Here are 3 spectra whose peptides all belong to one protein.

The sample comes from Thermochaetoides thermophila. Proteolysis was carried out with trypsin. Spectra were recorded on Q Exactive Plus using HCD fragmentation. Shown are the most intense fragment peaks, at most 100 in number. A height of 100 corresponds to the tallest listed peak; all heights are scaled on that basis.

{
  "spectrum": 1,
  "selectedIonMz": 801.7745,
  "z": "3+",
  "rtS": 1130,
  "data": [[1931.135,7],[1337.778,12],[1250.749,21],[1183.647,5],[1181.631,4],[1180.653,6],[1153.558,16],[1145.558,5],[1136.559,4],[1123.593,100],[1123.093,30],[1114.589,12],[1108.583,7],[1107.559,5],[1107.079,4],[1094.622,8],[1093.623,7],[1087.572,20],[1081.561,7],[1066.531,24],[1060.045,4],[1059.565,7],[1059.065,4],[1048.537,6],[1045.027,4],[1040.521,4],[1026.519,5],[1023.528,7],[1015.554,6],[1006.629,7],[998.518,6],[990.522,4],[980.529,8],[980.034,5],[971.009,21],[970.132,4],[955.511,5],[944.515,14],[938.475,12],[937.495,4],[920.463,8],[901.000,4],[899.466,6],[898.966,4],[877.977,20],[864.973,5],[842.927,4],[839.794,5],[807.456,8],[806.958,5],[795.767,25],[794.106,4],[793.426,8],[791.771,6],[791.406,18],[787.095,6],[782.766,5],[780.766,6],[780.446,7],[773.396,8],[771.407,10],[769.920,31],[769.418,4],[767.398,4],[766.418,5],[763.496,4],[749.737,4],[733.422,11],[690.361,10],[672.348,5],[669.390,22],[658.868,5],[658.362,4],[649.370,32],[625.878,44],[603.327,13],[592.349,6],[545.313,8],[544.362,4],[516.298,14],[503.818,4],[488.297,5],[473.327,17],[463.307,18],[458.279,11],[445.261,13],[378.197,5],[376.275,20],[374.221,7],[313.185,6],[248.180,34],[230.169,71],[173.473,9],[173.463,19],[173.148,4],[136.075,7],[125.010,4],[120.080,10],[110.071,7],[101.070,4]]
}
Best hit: (tmt)-GSAASSTFQSPFK(tmt)GESK(tmt)
Match probability: 99%
Runners-up: none found
Fragment ions: y1 = 376.275 | y2 = 463.307 | y3 = 592.349 | y4 = 649.370 | y5 = 1006.629 | y5^2 = 503.818 | y7 = 1250.749 | y7^2 = 625.878 | y8 = 1337.778 | y8^2 = 669.390 | y9^2 = 733.422 | y10^2 = 806.958 | y12^2 = 901.000 | y13^2 = 944.515 | y14^2 = 980.034 | y15^2 = 1015.554 | y16^2 = 1059.065 | b2 = 374.221 | b3 = 445.261 | b4 = 516.298 | b5 = 603.327 | b6 = 690.361 | b7 = 791.406 | b8 = 938.475 | b9 = 1066.531 | b10 = 1153.558 | b13^2 = 877.977 | b15^2 = 971.009 | b6-H2O = 672.348 | b7-H2O = 773.396 | b8-H2O = 920.463 | parent-H2O^3 = 795.767 | imm. Q = 101.070 | imm. F = 120.080 | whole tag = 230.169 | y10^2 13C = 807.456 | y14^2 13C = 980.529 | y16^2 13C = 1059.565

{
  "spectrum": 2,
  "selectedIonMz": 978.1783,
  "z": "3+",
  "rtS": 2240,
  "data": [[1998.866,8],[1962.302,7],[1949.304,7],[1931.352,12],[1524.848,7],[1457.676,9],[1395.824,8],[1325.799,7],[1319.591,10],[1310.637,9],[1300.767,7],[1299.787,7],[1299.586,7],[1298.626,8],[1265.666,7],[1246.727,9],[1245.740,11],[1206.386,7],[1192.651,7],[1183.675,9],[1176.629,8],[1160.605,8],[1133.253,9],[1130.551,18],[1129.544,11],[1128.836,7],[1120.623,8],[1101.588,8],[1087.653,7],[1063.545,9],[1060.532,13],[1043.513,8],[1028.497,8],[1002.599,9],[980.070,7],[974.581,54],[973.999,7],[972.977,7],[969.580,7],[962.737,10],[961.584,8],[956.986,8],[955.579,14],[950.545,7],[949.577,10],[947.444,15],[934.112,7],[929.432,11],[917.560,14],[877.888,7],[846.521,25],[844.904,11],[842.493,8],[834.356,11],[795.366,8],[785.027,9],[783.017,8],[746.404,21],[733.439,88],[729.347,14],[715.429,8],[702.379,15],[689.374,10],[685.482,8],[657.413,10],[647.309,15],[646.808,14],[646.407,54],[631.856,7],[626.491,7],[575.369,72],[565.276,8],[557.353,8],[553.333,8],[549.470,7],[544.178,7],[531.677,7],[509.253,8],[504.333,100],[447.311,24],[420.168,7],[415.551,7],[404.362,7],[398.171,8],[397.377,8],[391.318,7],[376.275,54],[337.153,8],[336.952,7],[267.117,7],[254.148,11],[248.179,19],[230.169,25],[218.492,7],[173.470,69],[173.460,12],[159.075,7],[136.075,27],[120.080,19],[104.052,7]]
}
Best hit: TSGSSTQNALISYFMVGTLGAISAAGAK(tmt)
Match probability: 99%
Runners-up: none found
Fragment ions: y1 = 376.275 | y2 = 447.311 | y3 = 504.333 | y4 = 575.369 | y5 = 646.407 | y6 = 733.439 | y7 = 846.521 | y8 = 917.560 | y9 = 974.581 | y12 = 1245.740 | b5 = 420.168 | b9 = 834.356 | b10 = 947.444 | b11 = 1060.532 | b14 = 1457.676 | y6-H2O = 715.429 | b10-H2O = 929.432 | b12-H2O = 1129.544 | internal GT = 159.075 | internal SYF = 398.171 | imm. M = 104.052 | imm. F = 120.080 | imm. Y = 136.075 | whole tag = 230.169

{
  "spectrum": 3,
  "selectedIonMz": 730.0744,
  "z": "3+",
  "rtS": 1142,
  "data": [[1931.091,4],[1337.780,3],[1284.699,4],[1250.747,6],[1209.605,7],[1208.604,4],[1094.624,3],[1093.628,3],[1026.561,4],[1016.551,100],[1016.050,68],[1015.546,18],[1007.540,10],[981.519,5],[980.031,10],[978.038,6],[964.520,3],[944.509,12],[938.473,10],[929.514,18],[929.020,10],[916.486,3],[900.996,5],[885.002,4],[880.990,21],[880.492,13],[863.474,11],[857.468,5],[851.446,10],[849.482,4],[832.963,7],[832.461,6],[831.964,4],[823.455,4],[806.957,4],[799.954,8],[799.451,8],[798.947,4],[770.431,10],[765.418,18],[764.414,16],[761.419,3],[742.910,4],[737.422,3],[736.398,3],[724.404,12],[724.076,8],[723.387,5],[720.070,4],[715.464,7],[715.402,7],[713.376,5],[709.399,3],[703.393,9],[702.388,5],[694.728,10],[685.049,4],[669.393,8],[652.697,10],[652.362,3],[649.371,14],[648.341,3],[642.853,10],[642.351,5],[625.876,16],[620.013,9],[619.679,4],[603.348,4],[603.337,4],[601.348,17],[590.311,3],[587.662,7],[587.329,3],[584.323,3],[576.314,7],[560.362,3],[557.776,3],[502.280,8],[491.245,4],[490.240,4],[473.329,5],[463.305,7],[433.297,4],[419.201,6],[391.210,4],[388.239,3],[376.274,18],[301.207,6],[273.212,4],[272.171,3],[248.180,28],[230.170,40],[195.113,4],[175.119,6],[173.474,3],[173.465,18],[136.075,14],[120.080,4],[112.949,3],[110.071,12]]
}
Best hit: (tmt)-ASSTFQSPFK(tmt)GESK(tmt)
Match probability: 99%
Runners-up: none found
Fragment ions: y1 = 376.274 | y2 = 463.305 | y4 = 649.371 | y7 = 1250.747 | y7^2 = 625.876 | y8 = 1337.780 | y8^2 = 669.393 | y10^2 = 806.957 | y12^2 = 900.996 | y13^2 = 944.509 | b1 = 301.207 | b2 = 388.239 | b4 = 576.314 | b5 = 723.387 | b6 = 851.446 | b7 = 938.473 | b10^2 = 770.431 | b11^2 = 798.947 | b10-H2O^2 = 761.419 | a1 = 273.212 | a6 = 823.455 | parent-H2O^3 = 724.076 | parent-NH3^3 = 724.404 | imm. F = 120.080 | whole tag = 230.170 | b11^2 13C = 799.451 | b11^2 13C2 = 799.954

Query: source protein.
Cytochrome b-c1 complex subunit Rieske, mitochondrial (CTHT_0036520, G0S7E0, Chaetomium thermophilum).

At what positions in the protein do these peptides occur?
GSAASSTFQSPFKGESK (35-51), ASSTFQSPFKGESK (38-51), TSGSSTQNALISYFMVGTLGAISAAGAK (63-90).

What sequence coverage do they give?
Sequence coverage is 19% (45 of 235 residues).